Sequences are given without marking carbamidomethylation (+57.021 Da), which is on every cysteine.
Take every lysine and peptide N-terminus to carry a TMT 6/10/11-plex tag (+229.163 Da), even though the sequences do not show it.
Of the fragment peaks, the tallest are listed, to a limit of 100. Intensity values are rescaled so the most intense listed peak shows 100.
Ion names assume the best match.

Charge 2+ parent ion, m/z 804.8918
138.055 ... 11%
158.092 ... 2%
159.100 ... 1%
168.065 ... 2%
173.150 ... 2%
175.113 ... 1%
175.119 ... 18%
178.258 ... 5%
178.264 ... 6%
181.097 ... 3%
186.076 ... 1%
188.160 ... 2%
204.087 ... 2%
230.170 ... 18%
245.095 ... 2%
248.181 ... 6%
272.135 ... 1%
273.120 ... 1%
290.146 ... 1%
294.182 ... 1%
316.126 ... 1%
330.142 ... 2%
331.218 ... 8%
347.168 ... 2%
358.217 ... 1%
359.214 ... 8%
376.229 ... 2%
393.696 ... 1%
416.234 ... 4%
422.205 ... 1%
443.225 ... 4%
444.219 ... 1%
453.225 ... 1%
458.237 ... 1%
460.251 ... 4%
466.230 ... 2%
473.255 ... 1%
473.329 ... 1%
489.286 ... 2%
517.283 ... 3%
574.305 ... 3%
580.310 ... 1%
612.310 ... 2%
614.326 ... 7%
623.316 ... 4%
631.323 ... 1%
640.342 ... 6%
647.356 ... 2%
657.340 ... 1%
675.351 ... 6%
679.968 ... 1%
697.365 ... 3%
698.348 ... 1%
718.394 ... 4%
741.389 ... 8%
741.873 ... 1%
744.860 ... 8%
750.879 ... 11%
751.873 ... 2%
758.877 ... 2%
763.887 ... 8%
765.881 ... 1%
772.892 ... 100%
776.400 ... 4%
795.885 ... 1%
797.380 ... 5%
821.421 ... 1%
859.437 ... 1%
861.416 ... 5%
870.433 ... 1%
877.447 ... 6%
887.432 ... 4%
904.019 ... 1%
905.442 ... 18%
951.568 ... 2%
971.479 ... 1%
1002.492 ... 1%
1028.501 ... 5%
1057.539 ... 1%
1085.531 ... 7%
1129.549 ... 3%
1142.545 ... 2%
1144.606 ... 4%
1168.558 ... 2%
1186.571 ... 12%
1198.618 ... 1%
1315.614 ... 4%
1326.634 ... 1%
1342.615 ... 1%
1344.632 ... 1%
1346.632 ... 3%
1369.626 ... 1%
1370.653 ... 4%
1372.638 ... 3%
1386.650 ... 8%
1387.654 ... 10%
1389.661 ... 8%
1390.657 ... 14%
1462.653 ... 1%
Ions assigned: 175.119 (y1) | 290.146 (y2) | 347.168 (y3) | 460.251 (y4) | 359.214 (b1) | 416.234 (b2) | 517.283 (b3) | 574.305 (b4) | 675.351 (b5) | 905.442 (b7) | 1002.492 (b8) | 158.092 (y1-NH3) | 272.135 (y2-H2O) | 273.120 (y2-NH3) | 330.142 (y3-NH3) | 443.225 (y4-NH3) | 640.342 (y6-CH4SO) | 741.389 (y7-CH4SO) | 870.433 (y8-CH4SO) | 971.479 (y9-CH4SO) | 1028.501 (y10-CH4SO) | 1129.549 (y11-CH4SO) | 1186.571 (y12-CH4SO) | 657.340 (b5-H2O) | 887.432 (b7-H2O) | 1085.531 (b9-CH4SO) | 1198.618 (b10-CH4SO) | 331.218 (a1) | 489.286 (a3) | 647.356 (a5) | 877.447 (a7) | 772.892 (precursor-CH4SO++) | 795.885 (precursor-H2O++) | 230.170 (intact tag)
Peptide matches: {"EGTGTETPM(+15.99)IGDR": "near certain"}
Elemental formula: C62[13C]4H110N17[15N]O26S
Monoisotopic mass: 1607.7664 Da
Error: +1.6 ppm
Share of listed intensity explained: 57%
Observed mass: 1607.769 Da
Order taken from the database: E6-T7

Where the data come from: Biological source: Cricetulus griseus. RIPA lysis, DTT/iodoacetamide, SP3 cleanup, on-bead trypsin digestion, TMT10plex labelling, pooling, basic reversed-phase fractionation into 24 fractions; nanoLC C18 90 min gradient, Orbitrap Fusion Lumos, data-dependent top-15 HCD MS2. Sample conditions: tmt channels: CHO-K1-IgG cells, CHL-YN-IgG cells, lung tissue (triplicates); fraction: 24. Peptides were produced with trypsin as the protease. Acquisition: HCD on Orbitrap Fusion Lumos.